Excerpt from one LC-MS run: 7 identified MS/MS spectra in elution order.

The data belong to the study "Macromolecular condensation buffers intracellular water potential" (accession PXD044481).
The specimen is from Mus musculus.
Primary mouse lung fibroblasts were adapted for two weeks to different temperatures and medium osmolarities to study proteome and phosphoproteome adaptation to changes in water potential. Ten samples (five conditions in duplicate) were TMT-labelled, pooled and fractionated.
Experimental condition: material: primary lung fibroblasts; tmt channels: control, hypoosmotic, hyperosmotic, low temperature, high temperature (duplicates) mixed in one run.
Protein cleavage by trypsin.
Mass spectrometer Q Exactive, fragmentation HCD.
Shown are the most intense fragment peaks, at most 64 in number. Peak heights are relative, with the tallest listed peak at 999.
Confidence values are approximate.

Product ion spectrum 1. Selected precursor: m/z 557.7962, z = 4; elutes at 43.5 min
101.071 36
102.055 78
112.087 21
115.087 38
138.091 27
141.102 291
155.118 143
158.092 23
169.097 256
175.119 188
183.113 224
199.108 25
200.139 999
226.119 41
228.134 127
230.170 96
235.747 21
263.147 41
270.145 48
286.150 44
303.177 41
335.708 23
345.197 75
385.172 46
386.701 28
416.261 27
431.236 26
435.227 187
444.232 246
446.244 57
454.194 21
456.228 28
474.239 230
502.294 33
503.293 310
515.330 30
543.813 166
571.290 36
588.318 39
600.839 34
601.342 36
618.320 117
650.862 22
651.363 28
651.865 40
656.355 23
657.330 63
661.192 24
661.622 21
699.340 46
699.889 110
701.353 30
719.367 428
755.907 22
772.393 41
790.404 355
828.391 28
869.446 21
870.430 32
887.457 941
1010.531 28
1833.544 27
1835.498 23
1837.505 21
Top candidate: [TMT6plex]-DEPQEPTNK[TMT6plex]APEQQR as its M+3 isotope, probability 85%
Mods: a TMT 6/10/11-plex tag on the N-terminus and a TMT 6/10/11-plex tag on K9
Monoisotopic mass: 2224.1490 Da
Identified fragments:
101.071 36 imm Q
102.055 78 imm E
112.087 21 imm R-17
115.087 38 ?
138.091 27 ?
141.102 291 ?
155.118 143 ?
158.092 23 y1-17
169.097 256 ?
175.119 188 y1
183.113 224 ?
199.108 25 ?
200.139 999 ?
226.119 41 ?
228.134 127 ?
230.170 96 cleaved tag
235.747 21 ?
263.147 41 ?
270.145 48 ?
286.150 44 y2-17
303.177 41 y2
335.708 23 ?
345.197 75 b1
385.172 46 ?
386.701 28 ?
416.261 27 ?
431.236 26 y3
435.227 187 ?
444.232 246 ?
446.244 57 a2
454.194 21 ?
456.228 28 b2-18
474.239 230 b2
502.294 33 ?
503.293 310 ?
515.330 30 ?
543.813 166 ?
571.290 36 b3
588.318 39 ?
600.839 34 ?
601.342 36 ?
618.320 117 ?
650.862 22 y9^2
651.363 28 y9^2 13C
651.865 40 y9^2 13C2
656.355 23 ?
657.330 63 y5
661.192 24 ?
661.622 21 ?
699.340 46 ?
699.889 110 ?
701.353 30 ?
719.367 428 ?
755.907 22 ?
772.393 41 ?
790.404 355 ?
828.391 28 b5
869.446 21 ?
870.430 32 ?
887.457 941 ?
1010.531 28 ?
1833.544 27 ?
1835.498 23 ?
1837.505 21 ?

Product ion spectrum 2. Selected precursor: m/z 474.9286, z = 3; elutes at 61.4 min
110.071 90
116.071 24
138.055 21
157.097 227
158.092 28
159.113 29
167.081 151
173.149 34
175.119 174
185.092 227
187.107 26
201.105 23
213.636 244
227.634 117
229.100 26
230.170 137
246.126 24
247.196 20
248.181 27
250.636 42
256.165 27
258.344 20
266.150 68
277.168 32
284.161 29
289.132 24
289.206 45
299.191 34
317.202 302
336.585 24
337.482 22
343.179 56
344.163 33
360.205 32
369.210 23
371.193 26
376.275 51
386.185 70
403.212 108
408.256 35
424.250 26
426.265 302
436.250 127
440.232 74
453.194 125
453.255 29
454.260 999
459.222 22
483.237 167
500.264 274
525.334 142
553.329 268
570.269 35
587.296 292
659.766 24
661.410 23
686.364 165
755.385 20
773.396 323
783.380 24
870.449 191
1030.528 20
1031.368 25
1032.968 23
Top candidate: [TMT6plex]-SHVPSVSPPMR, probability 99%
Mods: a TMT 6/10/11-plex tag on the N-terminus
Monoisotopic mass: 1421.7652 Da
Error: -0.9 ppm
Identified fragments:
110.071 90 imm H
116.071 24 ?
138.055 21 ?
157.097 227 internal PS-28
158.092 28 y1-17
159.113 29 internal SV-28
167.081 151 internal PS-18
173.149 34 ?
175.119 174 y1
185.092 227 internal PS
187.107 26 internal SV
201.105 23 internal PM-28
213.636 244 ?
227.634 117 b2^2
229.100 26 internal PM
230.170 137 cleaved tag
246.126 24 ?
247.196 20 ?
248.181 27 ?
250.636 42 y4^2
256.165 27 ?
258.344 20 ?
266.150 68 internal VPS-18
277.168 32 b3^2
284.161 29 internal VPS
289.132 24 y2-17
289.206 45 a1
299.191 34 ?
317.202 302 b1
336.585 24 ?
337.482 22 ?
343.179 56 ?
344.163 33 ?
360.205 32 b5-18^2
369.210 23 b5^2
371.193 26 internal PSVS
376.275 51 ?
386.185 70 y3-17
403.212 108 y3
408.256 35 ?
424.250 26 ?
426.265 302 a2
436.250 127 b2-18
440.232 74 ?
453.194 125 ?
453.255 29 b7-18^2
454.260 999 b2
459.222 22 ?
483.237 167 y4-17
500.264 274 y4
525.334 142 a3
553.329 268 b3
570.269 35 y5-17
587.296 292 y5
659.766 24 ?
661.410 23 ?
686.364 165 y6
755.385 20 y7-18
773.396 323 y7
783.380 24 ?
870.449 191 y8
1030.528 20 ?
1031.368 25 ?
1032.968 23 ?

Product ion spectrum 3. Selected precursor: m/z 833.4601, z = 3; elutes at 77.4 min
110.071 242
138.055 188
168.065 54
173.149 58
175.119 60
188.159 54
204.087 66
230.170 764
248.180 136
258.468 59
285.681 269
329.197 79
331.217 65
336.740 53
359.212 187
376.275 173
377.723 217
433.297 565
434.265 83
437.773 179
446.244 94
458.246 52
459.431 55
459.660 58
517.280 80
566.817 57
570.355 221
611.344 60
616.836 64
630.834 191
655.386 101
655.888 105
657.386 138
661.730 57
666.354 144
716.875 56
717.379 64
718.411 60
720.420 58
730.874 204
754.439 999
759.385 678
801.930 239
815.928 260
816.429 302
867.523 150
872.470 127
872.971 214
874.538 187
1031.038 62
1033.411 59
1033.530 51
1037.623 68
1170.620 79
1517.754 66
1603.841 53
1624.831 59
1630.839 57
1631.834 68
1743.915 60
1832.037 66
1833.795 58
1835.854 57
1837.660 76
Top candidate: [TMT6plex]-ESAK[TMT6plex]PC[Carbamidomethyl]EAEGILPSHGK[TMT6plex] as its M+1 isotope, probability 99%
Mods: a TMT 6/10/11-plex tag on the N-terminus, a TMT 6/10/11-plex tag on K4, carbamidomethylation on C6 and a TMT 6/10/11-plex tag on K17
Monoisotopic mass: 2496.3615 Da
Identified fragments:
110.071 242 imm H
138.055 188 ?
168.065 54 ?
173.149 58 ?
175.119 60 ?
188.159 54 ?
204.087 66 ?
230.170 764 cleaved tag
248.180 136 ?
258.468 59 ?
285.681 269 y3^2
329.197 79 y4^2
331.217 65 a1
336.740 53 ?
359.212 187 b1
376.275 173 y1
377.723 217 y5^2
433.297 565 y2
434.265 83 y6^2
437.773 179 b4^2
446.244 94 b2
458.246 52 ?
459.431 55 ?
459.660 58 ?
517.280 80 b3
566.817 57 ?
570.355 221 y3
611.344 60 ?
616.836 64 ?
630.834 191 b7^2
655.386 101 ?
655.888 105 ?
657.386 138 y4
661.730 57 ?
666.354 144 b8^2
716.875 56 ?
717.379 64 ?
718.411 60 ?
720.420 58 ?
730.874 204 b9^2
754.439 999 y5
759.385 678 b10^2
801.930 239 ?
815.928 260 b11^2
816.429 302 b11^2 13C
867.523 150 y6
872.470 127 b12^2
872.971 214 b12^2 13C
874.538 187 b4
1031.038 62 ?
1033.411 59 ?
1033.530 51 ?
1037.623 68 y8
1170.620 79 ?
1517.754 66 b10
1603.841 53 ?
1624.831 59 ?
1630.839 57 b11
1631.834 68 b11 13C
1743.915 60 ?
1832.037 66 ?
1833.795 58 ?
1835.854 57 ?
1837.660 76 ?

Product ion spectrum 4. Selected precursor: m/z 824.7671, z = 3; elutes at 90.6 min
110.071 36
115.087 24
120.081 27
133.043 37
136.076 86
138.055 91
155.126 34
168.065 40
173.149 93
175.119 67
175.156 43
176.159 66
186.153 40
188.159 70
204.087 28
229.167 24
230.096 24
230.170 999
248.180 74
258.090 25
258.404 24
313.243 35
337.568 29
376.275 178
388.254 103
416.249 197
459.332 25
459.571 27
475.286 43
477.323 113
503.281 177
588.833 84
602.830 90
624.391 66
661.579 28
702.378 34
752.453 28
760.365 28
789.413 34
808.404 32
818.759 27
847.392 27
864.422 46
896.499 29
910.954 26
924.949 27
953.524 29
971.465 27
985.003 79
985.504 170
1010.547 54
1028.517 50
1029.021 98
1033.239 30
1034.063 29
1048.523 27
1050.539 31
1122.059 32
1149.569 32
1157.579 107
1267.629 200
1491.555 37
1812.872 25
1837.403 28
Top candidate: [TMT6plex]-WSPC[Carbamidomethyl]SK[TMT6plex]PC[Carbamidomethyl]GGGSQFTK[TMT6plex] as its M+1 isotope, probability 99%
Mods: a TMT 6/10/11-plex tag on the N-terminus, carbamidomethylation on C4, a TMT 6/10/11-plex tag on K6, carbamidomethylation on C8 and a TMT 6/10/11-plex tag on K16
Monoisotopic mass: 2470.2706 Da
Identified fragments:
110.071 36 ?
115.087 24 ?
120.081 27 imm F
133.043 37 imm C(cam)
136.076 86 ?
138.055 91 ?
155.126 34 ?
168.065 40 ?
173.149 93 ?
175.119 67 ?
175.156 43 ?
176.159 66 ?
186.153 40 ?
188.159 70 ?
204.087 28 ?
229.167 24 ?
230.096 24 ?
230.170 999 cleaved tag
248.180 74 ?
258.090 25 ?
258.404 24 ?
313.243 35 ?
337.568 29 ?
376.275 178 y1
388.254 103 a1
416.249 197 b1
459.332 25 ?
459.571 27 ?
475.286 43 a2
477.323 113 y2
503.281 177 b2
588.833 84 ?
602.830 90 b6^2
624.391 66 y3
661.579 28 ?
702.378 34 internal PC[Carbamidomethyl]SK[TMT6plex]
752.453 28 y4
760.365 28 b4
789.413 34 ?
808.404 32 ?
818.759 27 prec-17^3
847.392 27 b5
864.422 46 ?
896.499 29 y6
910.954 26 ?
924.949 27 ?
953.524 29 y7
971.465 27 ?
985.003 79 y14^2
985.504 170 y14^2 13C
1010.547 54 y8
1028.517 50 y15^2
1029.021 98 y15^2 13C
1033.239 30 ?
1034.063 29 ?
1048.523 27 ?
1050.539 31 ?
1122.059 32 ?
1149.569 32 ?
1157.579 107 ?
1267.629 200 y10
1491.555 37 ?
1812.872 25 ?
1837.403 28 ?

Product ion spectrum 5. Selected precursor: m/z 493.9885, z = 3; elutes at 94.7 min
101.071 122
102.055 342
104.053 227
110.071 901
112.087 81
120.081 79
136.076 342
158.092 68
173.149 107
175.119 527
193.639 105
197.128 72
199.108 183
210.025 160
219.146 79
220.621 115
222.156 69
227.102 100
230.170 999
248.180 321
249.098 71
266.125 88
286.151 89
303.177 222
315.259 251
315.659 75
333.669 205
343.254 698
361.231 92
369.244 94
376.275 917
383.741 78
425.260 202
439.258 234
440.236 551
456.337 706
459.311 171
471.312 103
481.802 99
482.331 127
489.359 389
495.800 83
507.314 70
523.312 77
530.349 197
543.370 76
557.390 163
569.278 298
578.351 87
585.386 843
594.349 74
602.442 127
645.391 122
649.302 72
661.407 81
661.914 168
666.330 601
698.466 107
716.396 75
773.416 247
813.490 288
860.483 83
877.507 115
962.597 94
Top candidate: [TMT6plex]-RLYSQLIK[TMT6plex] as its M+1 isotope, probability 95%
Mods: a TMT 6/10/11-plex tag on the N-terminus and a TMT 6/10/11-plex tag on K8
Monoisotopic mass: 1477.9386 Da
Identified fragments:
101.071 122 imm Q
102.055 342 ?
104.053 227 ?
110.071 901 ?
112.087 81 imm R-17
120.081 79 ?
136.076 342 imm Y
158.092 68 ?
173.149 107 ?
175.119 527 ?
193.639 105 b1^2
197.128 72 ?
199.108 183 ?
210.025 160 ?
219.146 79 ?
220.621 115 ?
222.156 69 ?
227.102 100 ?
230.170 999 cleaved tag
248.180 321 ?
249.098 71 ?
266.125 88 ?
286.151 89 ?
303.177 222 ?
315.259 251 ?
315.659 75 ?
333.669 205 ?
343.254 698 ?
361.231 92 ?
369.244 94 ?
376.275 917 y1
383.741 78 ?
425.260 202 ?
439.258 234 b5^2
440.236 551 ?
456.337 706 ?
459.311 171 ?
471.312 103 ?
481.802 99 y6-18^2
482.331 127 b2-17
489.359 389 y2
495.800 83 b6^2
507.314 70 ?
523.312 77 ?
530.349 197 ?
543.370 76 ?
557.390 163 ?
569.278 298 ?
578.351 87 ?
585.386 843 ?
594.349 74 ?
602.442 127 y3
645.391 122 b3-17
649.302 72 ?
661.407 81 ?
661.914 168 ?
666.330 601 ?
698.466 107 ?
716.396 75 ?
773.416 247 ?
813.490 288 ?
860.483 83 b5-17
877.507 115 b5
962.597 94 ?

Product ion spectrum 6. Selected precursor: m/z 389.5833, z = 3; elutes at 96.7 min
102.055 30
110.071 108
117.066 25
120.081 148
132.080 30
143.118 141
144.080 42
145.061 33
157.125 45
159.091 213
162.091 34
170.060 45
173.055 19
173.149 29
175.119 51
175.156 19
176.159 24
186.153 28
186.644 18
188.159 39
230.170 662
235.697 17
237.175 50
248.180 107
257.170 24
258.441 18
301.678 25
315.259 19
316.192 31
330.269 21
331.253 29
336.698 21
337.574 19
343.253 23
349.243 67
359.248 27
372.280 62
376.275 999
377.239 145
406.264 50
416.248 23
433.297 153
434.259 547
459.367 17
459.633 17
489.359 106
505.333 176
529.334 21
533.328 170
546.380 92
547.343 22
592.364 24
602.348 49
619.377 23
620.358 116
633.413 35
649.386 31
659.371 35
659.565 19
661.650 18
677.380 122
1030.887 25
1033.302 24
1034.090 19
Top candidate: [TMT6plex]-FGVSGIK[TMT6plex] as its M+1 isotope, probability 99%
Mods: a TMT 6/10/11-plex tag on the N-terminus and a TMT 6/10/11-plex tag on K7
Monoisotopic mass: 1164.7272 Da
Identified fragments:
102.055 30 ?
110.071 108 ?
117.066 25 internal SG-28
120.081 148 imm F
132.080 30 ?
143.118 141 ?
144.080 42 ?
145.061 33 internal SG
157.125 45 ?
159.091 213 ?
162.091 34 ?
170.060 45 ?
173.055 19 ?
173.149 29 ?
175.119 51 ?
175.156 19 ?
176.159 24 ?
186.153 28 ?
186.644 18 ?
188.159 39 ?
230.170 662 cleaved tag
235.697 17 ?
237.175 50 ?
248.180 107 ?
257.170 24 ?
258.441 18 ?
301.678 25 ?
315.259 19 ?
316.192 31 ?
330.269 21 ?
331.253 29 ?
336.698 21 ?
337.574 19 ?
343.253 23 ?
349.243 67 a1
359.248 27 y1-17
372.280 62 ?
376.275 999 y1
377.239 145 b1
406.264 50 a2
416.248 23 b2-18
433.297 153 ?
434.259 547 b2
459.367 17 ?
459.633 17 ?
489.359 106 y2
505.333 176 a3
529.334 21 ?
533.328 170 b3
546.380 92 y3
547.343 22 ?
592.364 24 a4
602.348 49 b4-18
619.377 23 ?
620.358 116 b4
633.413 35 y4
649.386 31 a5
659.371 35 b5-18
659.565 19 ?
661.650 18 ?
677.380 122 b5
1030.887 25 ?
1033.302 24 ?
1034.090 19 ?

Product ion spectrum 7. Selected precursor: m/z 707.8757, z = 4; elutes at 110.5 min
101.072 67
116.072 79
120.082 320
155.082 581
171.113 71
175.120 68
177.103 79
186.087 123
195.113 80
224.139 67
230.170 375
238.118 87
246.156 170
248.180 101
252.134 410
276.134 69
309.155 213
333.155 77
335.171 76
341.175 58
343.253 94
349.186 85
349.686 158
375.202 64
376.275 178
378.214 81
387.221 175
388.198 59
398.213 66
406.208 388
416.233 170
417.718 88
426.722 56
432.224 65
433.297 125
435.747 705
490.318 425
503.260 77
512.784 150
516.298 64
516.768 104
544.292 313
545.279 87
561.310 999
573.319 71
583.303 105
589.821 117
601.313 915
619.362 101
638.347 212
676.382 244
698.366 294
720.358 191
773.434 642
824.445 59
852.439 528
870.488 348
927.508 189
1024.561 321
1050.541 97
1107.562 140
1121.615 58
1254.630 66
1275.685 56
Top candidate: [TMT6plex]-GEQGPPGPTGFQGLPGPPGPPGEGGK[TMT6plex] as its M+1 isotope, probability 99%
Mods: a TMT 6/10/11-plex tag on the N-terminus and a TMT 6/10/11-plex tag on K26
Monoisotopic mass: 2826.4706 Da
Identified fragments:
101.072 67 imm Q
116.072 79 ?
120.082 320 imm F
155.082 581 internal GP
171.113 71 internal GL
175.120 68 ?
177.103 79 ?
186.087 123 internal QG
195.113 80 internal PP
224.139 67 ?
230.170 375 cleaved tag
238.118 87 ?
246.156 170 ?
248.180 101 ?
252.134 410 internal GPP
276.134 69 internal FQ
309.155 213 internal GPPG
333.155 77 internal GFQ
335.171 76 ?
341.175 58 ?
343.253 94 ?
349.186 85 internal PPGP
349.686 158 ?
375.202 64 ?
376.275 178 y1
378.214 81 y6-18^2
387.221 175 y6^2
388.198 59 ?
398.213 66 ?
406.208 388 internal PGPPG
416.233 170 b2
417.718 88 ?
426.722 56 ?
432.224 65 ?
433.297 125 y2
435.747 705 y7^2
490.318 425 y3
503.260 77 internal PGPPGP
512.784 150 y9^2
516.298 64 a3
516.768 104 ?
544.292 313 b3
545.279 87 ?
561.310 999 y10^2
573.319 71 a4
583.303 105 b4-18
589.821 117 y11^2
601.313 915 b4
619.362 101 y4
638.347 212 y12^2
676.382 244 y5
698.366 294 b5
720.358 191 ?
773.434 642 y6
824.445 59 a7
852.439 528 b7
870.488 348 y7
927.508 189 y8
1024.561 321 y9
1050.541 97 b9
1107.562 140 b10
1121.615 58 y10
1254.630 66 b11
1275.685 56 y12